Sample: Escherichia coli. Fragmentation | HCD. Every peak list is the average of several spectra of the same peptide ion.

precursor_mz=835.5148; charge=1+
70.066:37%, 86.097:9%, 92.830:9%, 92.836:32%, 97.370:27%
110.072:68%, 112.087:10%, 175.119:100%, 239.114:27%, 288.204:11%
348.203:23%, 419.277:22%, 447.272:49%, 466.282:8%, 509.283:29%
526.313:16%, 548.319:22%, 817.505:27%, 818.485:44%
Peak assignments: 175.12 = y1; 110.07 = imm H; 447.27 = b4; 818.49 = parent-NH3; 70.07 = imm P; 509.28 = y4-NH3; 239.11 = internal HT; 817.51 = parent-H2O; 348.20 = internal PLH; 548.32 = b5; 419.28 = a4; 526.31 = y4; 288.20 = y2; 112.09 = imm R-NH3; 86.10 = imm L/I
Best hit: VPLHTLR
How sure: almost certain
Mods: none | Elemental formula: C38H66N12O9 | Intensity explained: 87% | Bonds covered: 4 of 6 | Protein match: Small ribosomal subunit protein uS3 (rpsC, P0A7V3) | Organism: Escherichia coli